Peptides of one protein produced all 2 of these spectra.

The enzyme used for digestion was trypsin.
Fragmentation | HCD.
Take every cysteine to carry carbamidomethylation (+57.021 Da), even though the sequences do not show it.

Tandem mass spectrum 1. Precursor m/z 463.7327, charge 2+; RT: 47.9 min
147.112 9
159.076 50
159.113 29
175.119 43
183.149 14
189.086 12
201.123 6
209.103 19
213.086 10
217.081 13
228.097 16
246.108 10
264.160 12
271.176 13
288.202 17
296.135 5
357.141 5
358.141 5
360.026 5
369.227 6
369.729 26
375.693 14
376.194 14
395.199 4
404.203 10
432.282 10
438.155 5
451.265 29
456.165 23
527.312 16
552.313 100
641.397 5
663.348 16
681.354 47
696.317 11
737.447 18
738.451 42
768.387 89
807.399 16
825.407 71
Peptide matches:
1. TGSETYLR [very high]
What each peak is:
- 552.313: y4
- 768.387: y6
- 825.407: y7
- 159.076: b2
- 681.354: y5
- 175.119: y1
- 451.265: y3
- 288.202: y2
- 228.097: b3-H2O
- 663.348: y5-H2O
- 807.399: y7-H2O
- 375.693: y6-H2O++
- 217.081: int SE
- 271.176: y2-NH3
- 189.086: int SE-CO
- 246.108: b3
- 404.203: y7-H2O++
- 357.141: b4-H2O

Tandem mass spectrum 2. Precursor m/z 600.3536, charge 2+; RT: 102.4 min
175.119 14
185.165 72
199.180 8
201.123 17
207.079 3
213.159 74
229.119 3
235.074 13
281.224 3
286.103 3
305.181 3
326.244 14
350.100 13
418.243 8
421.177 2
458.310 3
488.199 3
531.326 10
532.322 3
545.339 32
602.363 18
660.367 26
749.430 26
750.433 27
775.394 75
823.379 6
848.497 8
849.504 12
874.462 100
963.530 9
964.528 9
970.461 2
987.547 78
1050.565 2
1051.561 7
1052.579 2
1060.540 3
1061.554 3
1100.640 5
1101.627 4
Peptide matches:
1. VLIVDDSAVIR [very high]
What each peak is:
- 874.462: y8
- 987.547: y9
- 775.394: y7
- 213.159: b2
- 185.165: a2
- 545.339: y5
- 660.367: y6
- 326.244: b3
- 175.119: y1
- 1100.640: y10
- 458.310: y4
Another precursor seems to contribute: M[+15.9949]SDVFALSVGR, charge 2, m/z 599.30; its peaks: b2 235.074, b3 350.100, y4 418.243, y5 531.326, y6 602.363, y7 749.430, y8 848.497, y9 963.530, y10 1050.565

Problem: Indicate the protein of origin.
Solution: Protein-glutamate methylesterase/protein-glutamine glutaminase (cheB, P62635, Bdellovibrio bacteriovorus).

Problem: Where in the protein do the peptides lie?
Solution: VLIVDDSAVIR (7-17), TGSETYLR (89-96).

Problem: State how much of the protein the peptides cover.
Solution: 5% of the sequence (19 out of 354 residues).